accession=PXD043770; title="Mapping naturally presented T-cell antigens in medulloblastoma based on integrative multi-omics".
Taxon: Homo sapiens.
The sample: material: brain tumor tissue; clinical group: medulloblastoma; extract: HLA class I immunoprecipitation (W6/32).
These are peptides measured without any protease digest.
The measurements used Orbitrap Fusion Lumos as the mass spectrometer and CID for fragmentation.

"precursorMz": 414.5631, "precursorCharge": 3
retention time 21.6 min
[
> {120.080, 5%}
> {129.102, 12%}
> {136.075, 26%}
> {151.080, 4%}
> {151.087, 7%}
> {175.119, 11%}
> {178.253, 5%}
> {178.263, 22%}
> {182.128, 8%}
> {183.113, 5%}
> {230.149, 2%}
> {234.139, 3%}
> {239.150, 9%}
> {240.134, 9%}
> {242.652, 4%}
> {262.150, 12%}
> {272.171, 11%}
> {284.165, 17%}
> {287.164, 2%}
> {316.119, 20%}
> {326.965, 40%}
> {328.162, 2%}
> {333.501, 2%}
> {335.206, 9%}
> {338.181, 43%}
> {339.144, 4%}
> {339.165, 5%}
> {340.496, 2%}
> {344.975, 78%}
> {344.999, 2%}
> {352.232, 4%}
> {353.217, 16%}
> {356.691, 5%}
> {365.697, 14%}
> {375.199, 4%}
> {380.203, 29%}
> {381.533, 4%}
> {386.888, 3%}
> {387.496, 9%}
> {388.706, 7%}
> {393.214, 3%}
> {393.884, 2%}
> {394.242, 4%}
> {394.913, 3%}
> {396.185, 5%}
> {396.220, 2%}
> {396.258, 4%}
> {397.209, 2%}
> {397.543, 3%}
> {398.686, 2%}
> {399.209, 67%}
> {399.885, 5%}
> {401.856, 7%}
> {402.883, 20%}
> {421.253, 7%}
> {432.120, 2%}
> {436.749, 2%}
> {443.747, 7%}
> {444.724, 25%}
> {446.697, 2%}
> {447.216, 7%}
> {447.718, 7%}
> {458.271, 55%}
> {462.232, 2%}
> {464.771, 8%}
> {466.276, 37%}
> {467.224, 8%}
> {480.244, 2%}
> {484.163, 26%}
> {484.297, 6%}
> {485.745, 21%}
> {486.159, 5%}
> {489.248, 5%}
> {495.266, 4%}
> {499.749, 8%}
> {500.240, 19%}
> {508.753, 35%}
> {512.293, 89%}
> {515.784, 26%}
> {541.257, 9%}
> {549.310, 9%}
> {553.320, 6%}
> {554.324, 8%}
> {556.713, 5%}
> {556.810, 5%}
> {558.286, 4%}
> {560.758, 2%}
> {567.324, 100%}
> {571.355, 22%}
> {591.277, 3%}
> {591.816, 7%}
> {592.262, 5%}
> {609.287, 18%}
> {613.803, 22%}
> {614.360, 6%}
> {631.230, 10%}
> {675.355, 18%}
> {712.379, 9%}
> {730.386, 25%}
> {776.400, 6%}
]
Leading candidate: RQNLYTKYR (high, 99%)
Monoisotopic mass: 1240.6677 Da
Taxon: Homo sapiens
Explained peaks: 567.32 = y4, 512.29 = b4, 399.21 = b3, 338.18 = y2, 466.28 = y3, 136.08 = imm Y, 730.39 = y5, 675.36 = b5, 284.17 = y4++, 365.70 = y5++, 175.12 = y1, 712.38 = y5-H2O, 549.31 = y4-H2O, 388.71 = b6++, 443.75 = b7-H2O++, 776.40 = b6, 484.30 = a4, 356.69 = y5-H2O++, 495.27 = b4-NH3, 375.20 = int YTK-H2O, 393.21 = int YTK